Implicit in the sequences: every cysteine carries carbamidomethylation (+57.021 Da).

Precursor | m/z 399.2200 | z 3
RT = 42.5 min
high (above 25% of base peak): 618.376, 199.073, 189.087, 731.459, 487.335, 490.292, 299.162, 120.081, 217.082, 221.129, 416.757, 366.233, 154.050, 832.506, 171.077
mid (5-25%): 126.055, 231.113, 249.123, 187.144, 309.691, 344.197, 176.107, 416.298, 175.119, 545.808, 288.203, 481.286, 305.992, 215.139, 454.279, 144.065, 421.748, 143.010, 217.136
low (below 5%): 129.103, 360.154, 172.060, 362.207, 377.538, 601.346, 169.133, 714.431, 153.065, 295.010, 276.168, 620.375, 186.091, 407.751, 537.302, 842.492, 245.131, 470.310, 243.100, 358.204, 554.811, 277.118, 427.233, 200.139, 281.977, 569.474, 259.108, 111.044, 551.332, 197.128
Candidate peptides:
1) SEFTLMAKRI 90%
Modifications: none
Precursor error: -4.1 ppm
Bonds covered: 8 of 9
Protein: Syntaxin-5 (STX5, Q13190)
Precursor neutral mass: 1194.638 Da
Residues whose order the peaks leave open: R9-I10
Fragment matches:
618.38  y5+
199.07  b2-H2O+
189.09  a2+
731.46  y6+
487.34  y4+
490.29  y8++
120.08  F immonium
217.08  b2+
221.13  int FT-CO
416.76  y7++
366.23  y6++
832.51  y7+
231.11  int FT-H2O
249.12  int FT
187.14  int TL-CO
309.69  y5++
344.20  int FTL-H2O
416.30  y3+
545.81  y9-H2O++
288.20  y2+
481.29  y8-H2O++
215.14  int TL
217.14  int LM-CO
362.21  int FTL
601.35  y5-NH3+
714.43  y6-NH3+
407.75  y7-H2O++
245.13  int LM
470.31  y4-NH3+
554.81  y9++
277.12  int EF
200.14  y3-NH3++
259.11  int EF-H2O
197.13  int TL-H2O

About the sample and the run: The sample material stems from Homo sapiens. Ions fragmented via HCD.